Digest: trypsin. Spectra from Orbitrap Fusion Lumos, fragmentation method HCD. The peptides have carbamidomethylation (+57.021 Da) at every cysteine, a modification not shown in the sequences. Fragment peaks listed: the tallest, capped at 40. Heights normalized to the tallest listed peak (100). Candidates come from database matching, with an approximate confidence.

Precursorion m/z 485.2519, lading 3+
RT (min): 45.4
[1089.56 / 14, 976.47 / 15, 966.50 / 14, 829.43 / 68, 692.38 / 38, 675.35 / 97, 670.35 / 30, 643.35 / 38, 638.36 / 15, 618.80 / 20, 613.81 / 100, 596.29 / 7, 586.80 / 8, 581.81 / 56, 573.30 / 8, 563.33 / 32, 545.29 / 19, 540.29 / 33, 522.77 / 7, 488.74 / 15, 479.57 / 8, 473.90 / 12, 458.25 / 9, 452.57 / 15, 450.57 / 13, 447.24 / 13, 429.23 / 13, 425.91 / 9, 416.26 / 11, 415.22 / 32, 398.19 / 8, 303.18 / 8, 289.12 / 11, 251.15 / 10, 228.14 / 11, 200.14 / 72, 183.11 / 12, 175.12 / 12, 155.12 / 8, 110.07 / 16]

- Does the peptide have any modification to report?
  Yes. Modification entry: oxidation on M3.

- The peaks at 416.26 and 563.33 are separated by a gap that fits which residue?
  The spacing comes out at 147.07. That corresponds to phenylalanine (F), residue mass 147.07.

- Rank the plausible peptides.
  NLM(+15.99)LHHEFLQR
Match confidence: firm
Not ruled out: none found

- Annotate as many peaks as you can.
  y1 = 175.12, y2 = 303.18, y3 = 416.26, y4 = 563.33, y5 = 692.38, y6 = 829.43, y6^2 = 415.22, y7 = 966.50, y8^2 = 540.29, y9^2 = 613.81, y10^2 = 670.35, y10^3 = 447.24, b2 = 228.14, y5-NH3 = 675.35, y9-CH4SO^2 = 581.81, y10-CH4SO^2 = 638.36, a2 = 200.14, p-NH3^3 = 479.57, internal-LH = 251.15, internal-M(+15.99)LH = 398.19, imm H = 110.07